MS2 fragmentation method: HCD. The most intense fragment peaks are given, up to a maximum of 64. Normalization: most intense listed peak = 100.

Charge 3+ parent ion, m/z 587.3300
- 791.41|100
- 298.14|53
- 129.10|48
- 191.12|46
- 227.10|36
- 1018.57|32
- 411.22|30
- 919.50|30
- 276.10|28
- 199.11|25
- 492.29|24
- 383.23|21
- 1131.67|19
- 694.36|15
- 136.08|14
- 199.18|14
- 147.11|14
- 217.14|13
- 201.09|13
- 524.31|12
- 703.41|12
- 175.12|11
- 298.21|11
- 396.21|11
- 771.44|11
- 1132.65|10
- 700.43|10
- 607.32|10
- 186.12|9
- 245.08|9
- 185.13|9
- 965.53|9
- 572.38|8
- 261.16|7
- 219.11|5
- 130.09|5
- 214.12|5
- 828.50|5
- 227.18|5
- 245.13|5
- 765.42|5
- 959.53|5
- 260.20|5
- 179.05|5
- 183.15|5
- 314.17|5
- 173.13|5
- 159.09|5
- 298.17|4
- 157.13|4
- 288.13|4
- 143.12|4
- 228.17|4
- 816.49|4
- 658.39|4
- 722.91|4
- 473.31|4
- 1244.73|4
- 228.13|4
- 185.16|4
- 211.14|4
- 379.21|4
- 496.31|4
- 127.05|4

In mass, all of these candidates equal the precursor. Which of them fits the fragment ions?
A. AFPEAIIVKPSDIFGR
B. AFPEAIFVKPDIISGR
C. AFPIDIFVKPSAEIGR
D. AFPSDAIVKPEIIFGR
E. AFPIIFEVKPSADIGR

A, that is, AFPEAIIVKPSDIFGR.

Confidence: very high
Assigned peaks:
ion	m/z
y7	791.41
internal PEA	298.14
a2	191.12
y9	1018.57
internal PEAI	411.22
y8	919.50
y4	492.29
y10	1131.67
y6	694.36
internal PEAII	524.31
y1	175.12
internal AII	298.21
y7++	396.21
y14++	771.44
y5	607.32
b2	219.11
internal EAI	314.17
y12++	658.39
y13++	722.91
y11	1244.73
y3	379.21